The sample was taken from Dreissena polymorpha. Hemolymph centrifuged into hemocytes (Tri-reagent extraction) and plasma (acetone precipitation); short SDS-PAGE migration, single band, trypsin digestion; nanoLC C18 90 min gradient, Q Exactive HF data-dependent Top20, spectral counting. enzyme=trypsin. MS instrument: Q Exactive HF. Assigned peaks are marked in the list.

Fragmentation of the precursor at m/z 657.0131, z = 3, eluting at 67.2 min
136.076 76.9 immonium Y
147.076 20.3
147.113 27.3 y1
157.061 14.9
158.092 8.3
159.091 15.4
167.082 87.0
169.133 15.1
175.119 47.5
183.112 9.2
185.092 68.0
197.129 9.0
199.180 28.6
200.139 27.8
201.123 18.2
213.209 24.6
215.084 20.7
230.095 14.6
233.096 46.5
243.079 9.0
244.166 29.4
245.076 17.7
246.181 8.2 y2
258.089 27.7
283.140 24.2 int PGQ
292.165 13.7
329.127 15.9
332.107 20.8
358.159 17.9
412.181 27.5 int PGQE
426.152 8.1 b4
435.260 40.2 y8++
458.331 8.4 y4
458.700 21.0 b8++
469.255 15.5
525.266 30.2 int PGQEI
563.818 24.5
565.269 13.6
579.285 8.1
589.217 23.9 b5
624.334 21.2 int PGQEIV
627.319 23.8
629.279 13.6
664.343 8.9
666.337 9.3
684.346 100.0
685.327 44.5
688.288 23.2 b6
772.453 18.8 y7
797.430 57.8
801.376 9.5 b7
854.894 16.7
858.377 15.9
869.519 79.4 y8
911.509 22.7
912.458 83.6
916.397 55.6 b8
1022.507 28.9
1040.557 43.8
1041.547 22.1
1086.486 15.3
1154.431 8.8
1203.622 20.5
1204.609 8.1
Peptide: C(cam)AGHYVLDLAPGQEIVVK
P(correct): 0.99
Modifications: carbamidomethylation on C1 | Intensity explained: 29% | Bond coverage: 10 of 17 | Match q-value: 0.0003 | From protein: Mannosylglycerate hydrolase MGH1-like glycoside hydrolase domain-containing protein (DPMN_008827, A0A9D4MVV2) | Species: Dreissena polymorpha | Stretches of unproven order: C1-H4, L9-A10, G12-E14, I15-V16
Likely co-fragmented peptide: EMSSSDEYKDLGGTFFR [z=3] - y1 175.119, y3 469.255, y5 627.319, y6 684.346, y7 797.430, y8 912.458, y9 1040.557